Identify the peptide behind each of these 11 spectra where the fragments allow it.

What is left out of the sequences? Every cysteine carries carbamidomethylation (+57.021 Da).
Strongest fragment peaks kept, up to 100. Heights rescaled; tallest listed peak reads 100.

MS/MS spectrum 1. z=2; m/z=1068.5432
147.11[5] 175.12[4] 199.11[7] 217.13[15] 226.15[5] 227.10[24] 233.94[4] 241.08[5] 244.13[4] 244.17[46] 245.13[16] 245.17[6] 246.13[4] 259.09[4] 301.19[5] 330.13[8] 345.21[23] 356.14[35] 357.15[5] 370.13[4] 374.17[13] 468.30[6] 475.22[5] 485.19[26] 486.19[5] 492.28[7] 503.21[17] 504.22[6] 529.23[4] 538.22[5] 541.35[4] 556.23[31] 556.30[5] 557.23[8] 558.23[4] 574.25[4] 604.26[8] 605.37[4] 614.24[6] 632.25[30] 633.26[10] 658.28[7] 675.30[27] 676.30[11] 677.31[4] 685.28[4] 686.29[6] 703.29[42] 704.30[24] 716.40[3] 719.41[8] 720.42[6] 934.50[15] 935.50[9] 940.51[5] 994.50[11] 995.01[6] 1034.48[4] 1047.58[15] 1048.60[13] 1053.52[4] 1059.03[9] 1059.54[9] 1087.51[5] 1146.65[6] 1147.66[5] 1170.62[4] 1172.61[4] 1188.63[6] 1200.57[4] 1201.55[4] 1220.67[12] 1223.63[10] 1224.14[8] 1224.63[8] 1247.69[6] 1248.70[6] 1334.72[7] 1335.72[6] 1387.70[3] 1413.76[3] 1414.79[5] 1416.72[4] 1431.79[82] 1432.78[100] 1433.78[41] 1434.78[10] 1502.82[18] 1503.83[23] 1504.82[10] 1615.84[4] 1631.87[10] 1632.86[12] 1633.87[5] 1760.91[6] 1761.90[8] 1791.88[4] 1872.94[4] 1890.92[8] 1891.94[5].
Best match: LLM(+15.99)EQAWVRGQSDM(+15.99)VALR as its M+1 isotope (98%)
Chemical formula: C91H151N27O28S2
Matched intensity: 25%
Bond coverage: 6 of 17
Observed mass: 2135.072 Da (M+1 peak)
Fragment annotation: 175.12 [y1], 199.11 [a2], 227.10 [b2], 356.14 [b3-H2O], 374.17 [b3], 475.22 [a4], 485.19 [b4-H2O], 503.21 [b4], 504.22 [b4 M+1], 614.24 [b5-NH3], 685.28 [b6-NH3], 703.29 [y6-NH3], 704.30 [y6-NH3 M+1], 1059.03 [p-H2O++], 1172.61 [a10], 1200.57 [b10], 1247.69 [y11], 1248.70 [y11 M+1], 1387.70 [a12], 1416.72 [y12-NH3], 1615.84 [y14-NH3], 1632.86 [y14], 1633.87 [y14 M+1], 1761.90 [y15], 1890.92 [y16-H2O]

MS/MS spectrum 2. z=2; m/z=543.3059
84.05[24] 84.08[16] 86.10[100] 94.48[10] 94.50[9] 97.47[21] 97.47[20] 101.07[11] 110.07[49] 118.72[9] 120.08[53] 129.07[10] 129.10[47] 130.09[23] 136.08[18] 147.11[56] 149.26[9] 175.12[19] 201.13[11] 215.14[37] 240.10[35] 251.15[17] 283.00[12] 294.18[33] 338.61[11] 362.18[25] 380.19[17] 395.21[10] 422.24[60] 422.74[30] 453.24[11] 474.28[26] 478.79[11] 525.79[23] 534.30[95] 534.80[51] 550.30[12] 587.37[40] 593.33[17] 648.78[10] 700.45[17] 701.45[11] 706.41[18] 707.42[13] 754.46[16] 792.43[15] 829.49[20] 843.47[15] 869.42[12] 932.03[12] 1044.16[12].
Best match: KLHRWAM(+15.99)K (99%)
Chemical formula: C49H80N16O10S
Matched intensity: 37%
Bond coverage: 3 of 7
Observed mass: 1084.597 Da
Fragment annotation: 86.10 [L/I immonium], 101.07 [a1], 110.07 [H immonium], 129.10 [y1-H2O], 147.11 [y1], 294.18 [y2], 362.18 [b3-NH3], 422.74 [y6++], 534.30 [p-H2O++], 792.43 [b6]

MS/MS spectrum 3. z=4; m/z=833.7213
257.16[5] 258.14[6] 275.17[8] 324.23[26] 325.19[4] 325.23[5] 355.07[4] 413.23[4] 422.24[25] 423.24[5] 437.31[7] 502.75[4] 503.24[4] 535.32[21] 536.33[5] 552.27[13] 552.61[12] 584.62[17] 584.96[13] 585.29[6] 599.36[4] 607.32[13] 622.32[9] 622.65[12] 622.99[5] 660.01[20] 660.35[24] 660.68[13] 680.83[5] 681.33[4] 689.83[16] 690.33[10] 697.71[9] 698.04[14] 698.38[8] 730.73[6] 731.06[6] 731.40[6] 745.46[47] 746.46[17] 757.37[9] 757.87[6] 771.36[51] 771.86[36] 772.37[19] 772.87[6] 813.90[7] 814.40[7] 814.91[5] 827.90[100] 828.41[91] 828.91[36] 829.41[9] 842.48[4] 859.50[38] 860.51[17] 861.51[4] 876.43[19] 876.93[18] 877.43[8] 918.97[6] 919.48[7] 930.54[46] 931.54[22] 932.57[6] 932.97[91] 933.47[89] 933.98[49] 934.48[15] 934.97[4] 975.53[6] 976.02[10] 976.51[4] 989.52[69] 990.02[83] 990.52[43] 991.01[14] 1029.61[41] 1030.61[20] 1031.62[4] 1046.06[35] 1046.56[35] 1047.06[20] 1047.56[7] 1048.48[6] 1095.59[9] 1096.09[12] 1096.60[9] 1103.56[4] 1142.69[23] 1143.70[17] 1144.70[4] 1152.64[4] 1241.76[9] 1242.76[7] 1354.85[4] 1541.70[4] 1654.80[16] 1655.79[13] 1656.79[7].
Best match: (+42.01)-GLDHAIPHYVTMYLPLLLVLVANPILFQK as its M+1 isotope (95%) / (+42.01)-GLDHAIPHYVTMYLPLLLVLVAN(+0.98)PILFQK (5%)
Chemical formula: C161H252N36O38S
Matched intensity: 42%
Bond coverage: 16 of 28
Observed mass: 3330.856 Da (M+1 peak)
Fragment annotation for the first candidate: 257.16 [y2-H2O], 258.14 [y2-NH3], 275.17 [y2], 422.24 [y3], 423.24 [y3 M+1], 535.32 [y4], 552.27 [b14+++], 584.62 [b15+++], 622.32 [b16+++], 660.01 [b17+++], 689.83 [b12++], 697.71 [b18+++], 745.46 [y6], 771.36 [b13++], 827.90 [b14++], 842.48 [y7-NH3], 859.50 [y7], 860.51 [y7 M+1], 876.43 [b15++], 930.54 [y8], 931.54 [y8 M+1], 989.52 [b17++], 1029.61 [y9], 1030.61 [y9 M+1], 1046.06 [b18++], 1046.56 [b9], 1095.59 [b19++], 1142.69 [y10], 1143.70 [y10 M+1], 1241.76 [y11], 1242.76 [y11 M+1], 1354.85 [y12]

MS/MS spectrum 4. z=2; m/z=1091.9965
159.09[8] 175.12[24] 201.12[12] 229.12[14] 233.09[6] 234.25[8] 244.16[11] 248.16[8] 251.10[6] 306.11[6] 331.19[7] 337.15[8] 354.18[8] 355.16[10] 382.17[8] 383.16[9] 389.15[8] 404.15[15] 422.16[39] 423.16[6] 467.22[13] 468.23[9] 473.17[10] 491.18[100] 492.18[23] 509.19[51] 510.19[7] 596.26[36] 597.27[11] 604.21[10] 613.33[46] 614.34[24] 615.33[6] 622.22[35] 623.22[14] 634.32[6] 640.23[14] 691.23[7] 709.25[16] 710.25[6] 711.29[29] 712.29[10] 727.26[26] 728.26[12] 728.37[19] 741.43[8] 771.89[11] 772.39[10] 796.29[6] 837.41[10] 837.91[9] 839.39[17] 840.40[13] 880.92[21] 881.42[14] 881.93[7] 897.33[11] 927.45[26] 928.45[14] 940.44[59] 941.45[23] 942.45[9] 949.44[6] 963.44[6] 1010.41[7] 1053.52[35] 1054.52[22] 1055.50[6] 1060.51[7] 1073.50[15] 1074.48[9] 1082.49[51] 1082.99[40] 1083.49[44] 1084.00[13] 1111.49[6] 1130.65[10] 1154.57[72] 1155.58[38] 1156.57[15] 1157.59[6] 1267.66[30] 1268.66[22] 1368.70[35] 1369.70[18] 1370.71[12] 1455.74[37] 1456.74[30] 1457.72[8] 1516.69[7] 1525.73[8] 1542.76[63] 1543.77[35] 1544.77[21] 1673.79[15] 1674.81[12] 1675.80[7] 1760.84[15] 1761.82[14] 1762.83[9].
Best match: none found
Observed mass: 2181.978 Da

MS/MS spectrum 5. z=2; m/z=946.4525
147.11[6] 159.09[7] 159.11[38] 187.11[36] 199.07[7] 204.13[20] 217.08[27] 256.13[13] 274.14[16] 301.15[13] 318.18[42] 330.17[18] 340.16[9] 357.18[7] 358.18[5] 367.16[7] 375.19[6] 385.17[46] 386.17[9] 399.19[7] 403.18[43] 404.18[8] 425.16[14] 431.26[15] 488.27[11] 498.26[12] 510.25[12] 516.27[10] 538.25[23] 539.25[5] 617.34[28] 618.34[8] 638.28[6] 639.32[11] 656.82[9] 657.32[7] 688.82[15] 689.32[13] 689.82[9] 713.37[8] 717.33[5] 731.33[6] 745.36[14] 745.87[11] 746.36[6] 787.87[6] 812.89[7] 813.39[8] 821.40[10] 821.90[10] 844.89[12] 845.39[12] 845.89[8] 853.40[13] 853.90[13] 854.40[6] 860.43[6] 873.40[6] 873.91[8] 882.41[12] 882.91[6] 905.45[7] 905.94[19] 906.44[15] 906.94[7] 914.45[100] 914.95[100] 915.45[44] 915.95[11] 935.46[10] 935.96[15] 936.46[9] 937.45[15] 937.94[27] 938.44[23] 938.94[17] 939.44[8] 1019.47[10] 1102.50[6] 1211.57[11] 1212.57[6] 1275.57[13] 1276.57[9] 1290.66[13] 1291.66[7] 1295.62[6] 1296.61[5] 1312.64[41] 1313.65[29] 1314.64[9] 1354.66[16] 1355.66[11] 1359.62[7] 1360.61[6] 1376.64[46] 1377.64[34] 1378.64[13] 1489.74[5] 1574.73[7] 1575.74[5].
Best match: (+42.01)-VYTY(+79.97)VFHKDTIQGAK (45%) / (+42.01)-VY(+79.97)TYVFHKDTIQGAK (40%)
Observed mass: 1890.890 Da
Fragment annotation for the first candidate: 147.11 [y1], 385.17 [y4-H2O], 386.17 [y4-H2O M+1], 403.18 [y4], 404.18 [y4 M+1], 498.26 [y5-H2O], 516.27 [y5], 617.34 [y6], 618.34 [y6 M+1], 688.82 [b10++], 745.36 [b11++], 860.43 [y8], 937.45 [p-H2O++], 1275.57 [b9], 1276.57 [b9 M+1], 1359.62 [b10-NH3], 1360.61 [b10-NH3 M+1], 1376.64 [b10], 1377.64 [b10 M+1], 1489.74 [b11]

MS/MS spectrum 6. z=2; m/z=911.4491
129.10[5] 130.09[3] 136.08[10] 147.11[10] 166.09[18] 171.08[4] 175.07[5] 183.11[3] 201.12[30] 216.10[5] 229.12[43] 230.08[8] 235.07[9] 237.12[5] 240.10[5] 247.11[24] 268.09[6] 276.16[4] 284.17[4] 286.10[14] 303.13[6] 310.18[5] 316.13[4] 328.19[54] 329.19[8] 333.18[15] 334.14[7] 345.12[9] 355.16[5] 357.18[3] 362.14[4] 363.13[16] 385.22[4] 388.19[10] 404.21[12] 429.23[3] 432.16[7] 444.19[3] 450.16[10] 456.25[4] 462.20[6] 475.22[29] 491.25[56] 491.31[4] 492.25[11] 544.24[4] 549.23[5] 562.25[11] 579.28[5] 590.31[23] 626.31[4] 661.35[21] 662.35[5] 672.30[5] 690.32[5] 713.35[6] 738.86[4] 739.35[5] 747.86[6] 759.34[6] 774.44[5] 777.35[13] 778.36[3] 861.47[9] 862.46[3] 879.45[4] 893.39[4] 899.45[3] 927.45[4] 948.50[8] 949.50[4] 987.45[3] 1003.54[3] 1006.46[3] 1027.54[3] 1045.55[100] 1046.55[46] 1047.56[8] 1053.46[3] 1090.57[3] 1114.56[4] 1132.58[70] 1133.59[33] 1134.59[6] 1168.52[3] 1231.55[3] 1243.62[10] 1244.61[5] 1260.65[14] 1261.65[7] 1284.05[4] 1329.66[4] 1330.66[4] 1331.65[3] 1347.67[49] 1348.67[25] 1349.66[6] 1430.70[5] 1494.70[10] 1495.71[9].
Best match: (+42.01)-HIVVAKSPVT(+79.97)S(+79.97)EPKK (55%) / (+42.01)-HIVVAKS(+79.97)PVTS(+79.97)EPKK (5%)
Observed mass: 1820.884 Da
Fragment annotation for the first candidate: 129.10 [y1-H2O], 147.11 [y1], 355.16 [y3-NH3], 491.25 [b4], 544.24 [b5-H2O], 562.25 [b5], 661.35 [b11++], 672.30 [b6-H2O], 690.32 [b6], 759.34 [b7-H2O], 777.35 [b7], 778.36 [b7 M+1], 948.50 [y7], 949.50 [y7 M+1], 1027.54 [y8-H2O], 1045.55 [y8], 1046.55 [y8 M+1], 1114.56 [y9-H2O], 1132.58 [y9], 1133.59 [y9 M+1], 1243.62 [y10-NH3], 1244.61 [y10-NH3 M+1], 1260.65 [y10], 1261.65 [y10 M+1], 1430.70 [y12]

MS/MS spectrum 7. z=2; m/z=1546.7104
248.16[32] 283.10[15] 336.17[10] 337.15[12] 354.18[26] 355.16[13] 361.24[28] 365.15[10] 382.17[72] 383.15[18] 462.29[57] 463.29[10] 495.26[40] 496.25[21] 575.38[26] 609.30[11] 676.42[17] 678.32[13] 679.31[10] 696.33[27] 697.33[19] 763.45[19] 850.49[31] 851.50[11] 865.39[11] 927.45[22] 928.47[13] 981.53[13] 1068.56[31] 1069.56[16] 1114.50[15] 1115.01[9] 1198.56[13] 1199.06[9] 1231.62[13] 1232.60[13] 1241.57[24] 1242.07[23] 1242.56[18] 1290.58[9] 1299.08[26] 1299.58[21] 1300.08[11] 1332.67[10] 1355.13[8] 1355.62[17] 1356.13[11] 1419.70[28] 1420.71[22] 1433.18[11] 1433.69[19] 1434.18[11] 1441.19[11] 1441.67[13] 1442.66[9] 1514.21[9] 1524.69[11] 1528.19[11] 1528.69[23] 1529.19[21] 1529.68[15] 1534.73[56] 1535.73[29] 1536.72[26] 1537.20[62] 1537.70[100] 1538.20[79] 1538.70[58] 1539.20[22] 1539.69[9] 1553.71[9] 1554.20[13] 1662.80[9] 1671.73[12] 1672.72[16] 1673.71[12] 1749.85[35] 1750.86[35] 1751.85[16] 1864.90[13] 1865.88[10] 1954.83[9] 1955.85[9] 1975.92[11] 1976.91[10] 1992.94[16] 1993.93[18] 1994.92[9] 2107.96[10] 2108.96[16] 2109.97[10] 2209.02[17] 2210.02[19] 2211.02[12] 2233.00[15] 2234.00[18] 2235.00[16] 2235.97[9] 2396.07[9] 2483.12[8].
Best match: no peptide assigned
Observed mass: 3091.406 Da

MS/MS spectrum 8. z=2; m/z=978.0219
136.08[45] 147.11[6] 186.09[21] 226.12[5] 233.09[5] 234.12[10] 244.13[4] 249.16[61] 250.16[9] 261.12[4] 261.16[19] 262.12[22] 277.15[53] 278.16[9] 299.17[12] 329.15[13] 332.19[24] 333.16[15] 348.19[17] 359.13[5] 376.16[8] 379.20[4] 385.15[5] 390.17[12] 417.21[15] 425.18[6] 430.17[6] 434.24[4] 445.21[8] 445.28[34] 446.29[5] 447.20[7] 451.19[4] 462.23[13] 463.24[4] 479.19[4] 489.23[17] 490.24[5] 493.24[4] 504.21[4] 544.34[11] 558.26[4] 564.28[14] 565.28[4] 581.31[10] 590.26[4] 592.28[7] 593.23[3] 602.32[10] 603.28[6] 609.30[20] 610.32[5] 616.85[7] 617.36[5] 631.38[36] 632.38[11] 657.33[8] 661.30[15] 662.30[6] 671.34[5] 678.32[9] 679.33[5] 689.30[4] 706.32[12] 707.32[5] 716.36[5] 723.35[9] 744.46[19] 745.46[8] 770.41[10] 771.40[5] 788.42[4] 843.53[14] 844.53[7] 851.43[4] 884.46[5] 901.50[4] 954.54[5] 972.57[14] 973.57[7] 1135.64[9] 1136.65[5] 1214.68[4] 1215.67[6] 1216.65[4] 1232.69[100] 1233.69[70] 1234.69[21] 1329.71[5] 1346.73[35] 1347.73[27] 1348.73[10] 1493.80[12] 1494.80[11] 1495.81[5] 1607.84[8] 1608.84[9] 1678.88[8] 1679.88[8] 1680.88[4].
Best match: unknown
Observed mass: 1954.029 Da

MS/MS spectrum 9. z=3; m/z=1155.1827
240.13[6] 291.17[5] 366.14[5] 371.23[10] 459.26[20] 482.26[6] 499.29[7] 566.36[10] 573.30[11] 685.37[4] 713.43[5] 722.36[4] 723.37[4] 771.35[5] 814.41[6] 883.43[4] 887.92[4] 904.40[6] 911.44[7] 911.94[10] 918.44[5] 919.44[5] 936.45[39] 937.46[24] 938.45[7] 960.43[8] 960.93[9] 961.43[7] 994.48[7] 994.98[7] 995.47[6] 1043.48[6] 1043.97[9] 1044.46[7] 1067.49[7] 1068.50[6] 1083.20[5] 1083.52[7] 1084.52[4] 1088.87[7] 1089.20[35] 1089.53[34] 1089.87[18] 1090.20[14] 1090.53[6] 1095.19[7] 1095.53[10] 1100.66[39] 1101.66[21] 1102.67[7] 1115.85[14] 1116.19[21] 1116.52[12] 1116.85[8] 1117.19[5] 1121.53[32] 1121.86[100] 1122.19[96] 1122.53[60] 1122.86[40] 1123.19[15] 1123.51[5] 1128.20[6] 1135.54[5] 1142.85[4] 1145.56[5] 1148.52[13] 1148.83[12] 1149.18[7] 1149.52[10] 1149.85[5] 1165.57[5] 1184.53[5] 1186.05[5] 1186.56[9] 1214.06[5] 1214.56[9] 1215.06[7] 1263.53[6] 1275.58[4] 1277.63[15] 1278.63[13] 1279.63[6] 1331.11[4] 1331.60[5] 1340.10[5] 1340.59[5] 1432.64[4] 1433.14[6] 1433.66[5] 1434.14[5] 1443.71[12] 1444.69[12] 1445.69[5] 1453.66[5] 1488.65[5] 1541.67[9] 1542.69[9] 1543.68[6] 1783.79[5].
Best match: none found
Observed mass: 3462.526 Da

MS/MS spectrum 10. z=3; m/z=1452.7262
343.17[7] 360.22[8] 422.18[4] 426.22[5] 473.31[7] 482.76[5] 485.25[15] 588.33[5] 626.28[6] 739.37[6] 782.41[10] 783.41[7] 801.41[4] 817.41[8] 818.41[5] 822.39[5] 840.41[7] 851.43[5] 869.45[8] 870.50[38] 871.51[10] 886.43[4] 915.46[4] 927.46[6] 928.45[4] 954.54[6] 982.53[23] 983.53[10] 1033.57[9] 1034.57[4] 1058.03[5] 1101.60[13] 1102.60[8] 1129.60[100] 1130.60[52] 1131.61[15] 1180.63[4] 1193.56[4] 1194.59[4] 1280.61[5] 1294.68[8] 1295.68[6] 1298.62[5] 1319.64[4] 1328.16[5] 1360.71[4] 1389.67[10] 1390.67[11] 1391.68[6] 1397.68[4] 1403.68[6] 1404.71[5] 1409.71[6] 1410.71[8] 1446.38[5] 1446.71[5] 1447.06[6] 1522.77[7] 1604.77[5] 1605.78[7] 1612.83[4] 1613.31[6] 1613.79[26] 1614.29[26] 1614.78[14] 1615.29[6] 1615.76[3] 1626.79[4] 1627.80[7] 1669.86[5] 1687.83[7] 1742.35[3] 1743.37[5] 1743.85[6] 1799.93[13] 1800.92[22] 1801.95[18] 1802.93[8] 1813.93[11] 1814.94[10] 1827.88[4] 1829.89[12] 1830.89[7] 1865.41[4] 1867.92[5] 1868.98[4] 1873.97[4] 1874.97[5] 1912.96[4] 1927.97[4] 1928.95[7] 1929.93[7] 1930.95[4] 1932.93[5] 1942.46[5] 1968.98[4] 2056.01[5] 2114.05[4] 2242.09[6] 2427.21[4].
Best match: unknown
Observed mass: 4355.157 Da

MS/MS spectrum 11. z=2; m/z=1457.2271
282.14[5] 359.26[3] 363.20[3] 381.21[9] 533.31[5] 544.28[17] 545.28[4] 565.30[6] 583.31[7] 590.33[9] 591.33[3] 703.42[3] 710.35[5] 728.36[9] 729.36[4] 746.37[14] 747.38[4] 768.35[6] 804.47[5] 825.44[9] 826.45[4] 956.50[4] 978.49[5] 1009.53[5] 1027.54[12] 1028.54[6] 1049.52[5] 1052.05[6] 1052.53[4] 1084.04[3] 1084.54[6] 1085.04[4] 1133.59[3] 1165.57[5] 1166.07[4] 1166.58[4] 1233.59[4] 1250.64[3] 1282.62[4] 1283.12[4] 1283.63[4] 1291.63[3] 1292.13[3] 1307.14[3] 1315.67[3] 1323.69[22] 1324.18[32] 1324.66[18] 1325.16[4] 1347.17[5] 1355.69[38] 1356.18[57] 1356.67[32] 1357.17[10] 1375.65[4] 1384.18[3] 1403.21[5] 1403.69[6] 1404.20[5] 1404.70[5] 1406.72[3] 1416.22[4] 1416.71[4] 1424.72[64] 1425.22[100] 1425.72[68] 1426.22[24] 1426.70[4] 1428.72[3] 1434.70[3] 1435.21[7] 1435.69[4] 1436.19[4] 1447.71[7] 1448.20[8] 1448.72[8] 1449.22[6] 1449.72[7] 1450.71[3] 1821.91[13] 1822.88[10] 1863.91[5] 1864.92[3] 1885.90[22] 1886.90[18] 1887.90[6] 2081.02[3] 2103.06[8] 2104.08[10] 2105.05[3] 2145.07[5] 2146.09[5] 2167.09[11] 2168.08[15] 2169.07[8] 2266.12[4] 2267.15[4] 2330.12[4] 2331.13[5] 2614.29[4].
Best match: unknown
Observed mass: 2912.440 Da

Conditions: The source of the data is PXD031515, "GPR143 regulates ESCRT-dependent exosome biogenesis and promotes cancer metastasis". The specimen is from Homo sapiens. The mass spectrometer was Q Exactive. Low-resolution MS/MS; allow 0.5 m/z on fragment masses.